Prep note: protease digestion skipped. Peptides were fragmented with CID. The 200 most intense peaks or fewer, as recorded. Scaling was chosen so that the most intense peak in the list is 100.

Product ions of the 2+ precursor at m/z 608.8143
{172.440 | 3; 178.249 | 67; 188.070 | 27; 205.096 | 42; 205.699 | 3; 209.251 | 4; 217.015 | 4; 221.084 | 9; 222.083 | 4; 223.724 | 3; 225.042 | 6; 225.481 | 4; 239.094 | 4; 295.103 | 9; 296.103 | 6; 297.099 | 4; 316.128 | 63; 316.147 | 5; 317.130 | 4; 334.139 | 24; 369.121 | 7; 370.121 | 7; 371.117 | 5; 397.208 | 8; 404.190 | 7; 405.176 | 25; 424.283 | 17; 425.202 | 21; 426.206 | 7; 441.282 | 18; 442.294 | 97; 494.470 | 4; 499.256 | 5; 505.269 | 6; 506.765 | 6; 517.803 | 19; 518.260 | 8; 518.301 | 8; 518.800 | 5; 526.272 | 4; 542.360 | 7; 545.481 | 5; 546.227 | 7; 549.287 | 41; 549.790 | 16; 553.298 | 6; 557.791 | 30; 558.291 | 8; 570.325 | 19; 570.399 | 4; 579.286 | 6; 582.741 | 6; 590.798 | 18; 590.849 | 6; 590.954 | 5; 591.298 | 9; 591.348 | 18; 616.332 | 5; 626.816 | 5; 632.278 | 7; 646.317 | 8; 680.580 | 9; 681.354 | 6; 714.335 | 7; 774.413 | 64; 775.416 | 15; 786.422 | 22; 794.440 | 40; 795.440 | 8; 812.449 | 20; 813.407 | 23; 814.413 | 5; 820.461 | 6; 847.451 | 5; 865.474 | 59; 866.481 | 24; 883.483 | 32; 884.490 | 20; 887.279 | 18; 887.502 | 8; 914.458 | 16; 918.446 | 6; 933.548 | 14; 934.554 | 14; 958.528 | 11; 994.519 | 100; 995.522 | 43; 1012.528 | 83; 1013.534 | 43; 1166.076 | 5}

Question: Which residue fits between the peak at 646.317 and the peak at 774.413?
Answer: The gap amounts to 128.096; the matching residue is lysine (K) at residue mass 128.095.

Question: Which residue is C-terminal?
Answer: Tryptophan [W].

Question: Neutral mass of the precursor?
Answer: It is 1215.614 Da, since (m/z − 1.00728) × 2 gives that value.

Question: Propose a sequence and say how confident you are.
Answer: EEALKQLAEW [99%]

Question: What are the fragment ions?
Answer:
b9-H2O 994.52
b9 1012.53
y6 774.41
y2-H2O 316.13
b8-H2O 865.47
b9 13C 1013.53
b9-H2O 13C 995.52
y1 205.10
b7-H2O 794.44
b8 883.48
y3 405.18
y2 334.14
b8-H2O 13C 866.48
b4-H2O 425.20
b8 13C 884.49
b7 812.45
ALKQ internal 441.28
y6 13C 775.42
y8 958.53
b7-H2O 13C 795.44
y7 887.50
y5 646.32
y4 518.26
b4-H2O 13C 426.21
b5-H2O 553.30
b9++ 506.77
b6-H2O 681.35
y2-H2O 13C 317.13

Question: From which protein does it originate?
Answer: Charged multivesicular body protein 4a (CHMP4A, Q9BY43), residues 211 to 220.

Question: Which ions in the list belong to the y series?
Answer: y1, y2, y3, y4, y5, y6, y7 and y8.

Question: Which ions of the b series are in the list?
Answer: b7, b8 and b9.